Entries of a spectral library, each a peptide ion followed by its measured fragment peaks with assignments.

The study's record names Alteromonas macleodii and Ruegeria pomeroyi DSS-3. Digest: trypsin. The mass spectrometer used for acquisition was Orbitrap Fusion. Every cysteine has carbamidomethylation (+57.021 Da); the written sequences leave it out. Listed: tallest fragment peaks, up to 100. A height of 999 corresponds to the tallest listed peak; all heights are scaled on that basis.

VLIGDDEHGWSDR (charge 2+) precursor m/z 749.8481
158.092[66] <y1-NH3>
166.050[55]
169.133[57]
171.113[73] <IG internal>
175.119[459] <y1>
183.076[177]
185.165[836] <a2>
186.087[77]
187.071[53]
196.144[45]
197.128[89]
199.180[108]
200.103[289]
201.087[62]
204.134[72]
213.159[831] <b2>
214.154[185]
228.134[77]
240.098[53]
242.150[63]
258.108[284]
262.150[91]
275.171[117]
284.124[52]
286.140[49] <IGD internal>
293.113[62]
297.119[89]
299.171[112]
301.150[46]
311.134[70]
328.161[67]
329.145[177]
355.160[65]
371.192[46]
372.188[51]
374.238[69]
377.177[181] <y3>
379.171[89] <y6 2+>
382.209[50]
385.180[60]
400.182[158]
401.165[79] <IGDD internal>
410.203[48]
432.256[312]
442.228[87]
445.258[55]
501.206[87] <y8 2+>
513.265[56]
547.285[107]
554.183[56]
558.336[125]
558.720[72] <y9 2+>
563.256[138] <y4>
578.224[49] <y10-H2O 2+>
587.230[464] <y10 2+>
601.364[60]
610.282[46]
611.327[189]
620.278[521] <y5>
634.766[60] <y11-H2O 2+>
641.806[136]
643.772[665] <y11 2+>
647.328[51]
667.264[66]
700.315[158] <y12 2+>
710.344[284]
716.393[85]
740.889[52]
757.336[378] <y6>
787.406[125]
797.426[66]
807.359[104]
821.380[59]
839.388[327]
868.459[74]
872.482[98]
886.378[246] <y7>
916.447[233]
943.519[59]
954.428[93]
987.483[486]
999.340[57]
1001.405[244] <y8>
1002.448[705]
1100.570[279]
1112.427[56]
1114.452[71]
1115.535[131]
1116.420[150]
1155.438[58] <y10-H2O>
1171.608[114]
1172.559[537]
1173.447[999] <y10>
1201.490[116]
1257.644[69]
1282.605[48]
1283.589[177]
1286.538[647] <y11>
1300.615[309]
1329.546[84]
Assignment confidence: 99%

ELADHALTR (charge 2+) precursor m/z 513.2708
152.057[364]
157.133[73] <LA-CO internal>
158.092[111] <y1-NH3>
159.077[50] <AD-CO internal>
170.117[47]
173.129[164]
175.119[592] <y1>
185.129[30] <LA internal>
187.071[67] <AD internal>
187.108[67]
192.075[47]
192.102[696]
197.128[361]
201.123[97]
202.086[68]
209.104[101] <HA internal>
215.139[999] <a2>
216.088[170]
218.150[119]
225.098[81] <DH-CO internal>
225.123[123] <b2-H2O>
230.081[59]
231.113[135]
237.123[526]
240.134[81]
243.133[281] <b2>
244.165[61]
247.108[138]
249.123[250]
250.122[224]
253.094[120] <DH internal>
258.145[28]
259.140[95] <y2-NH3>
265.119[174]
268.165[28]
274.103[78]
276.166[183] <y2>
277.118[103]
288.203[71]
289.187[67]
296.161[49] <b3-H2O>
299.177[446] <y5 2+>
300.155[29] <LAD internal>
306.118[48]
316.129[60]
324.130[135] <ADH internal>
334.140[120]
339.172[57]
345.141[53]
347.685[47] <y6-H2O 2+>
356.690[178] <y6 2+>
361.154[58]
369.176[47]
375.199[51]
376.219[222]
379.165[28]
383.204[120] <y7-H2O 2+>
387.187[54]
387.976[66]
389.250[352] <y3>
392.209[300] <y7 2+>
395.166[59] <ADHA internal>
405.983[44]
448.753[168] <y8 2+>
456.205[47]
460.288[764] <y4>
468.003[48]
485.289[49]
490.199[69]
491.247[134]
495.263[95]
504.267[569] <precursor-H2O 2+>
508.206[89]
520.249[146]
527.247[67]
548.248[140] <b5-H2O>
562.283[372]
591.289[53]
597.347[751] <y5>
601.264[60]
609.299[44]
618.299[68]
619.280[97] <b6-H2O>
636.297[159]
644.302[54]
672.296[64]
675.367[188]
704.377[47]
712.373[408] <y6>
731.385[44]
732.368[30] <b7-H2O>
744.388[53]
749.383[134]
762.398[728]
765.394[53] <y7-H2O>
766.393[56]
783.411[635] <y7>
834.428[29]
863.449[233]
913.439[95]
Assignment confidence: 99%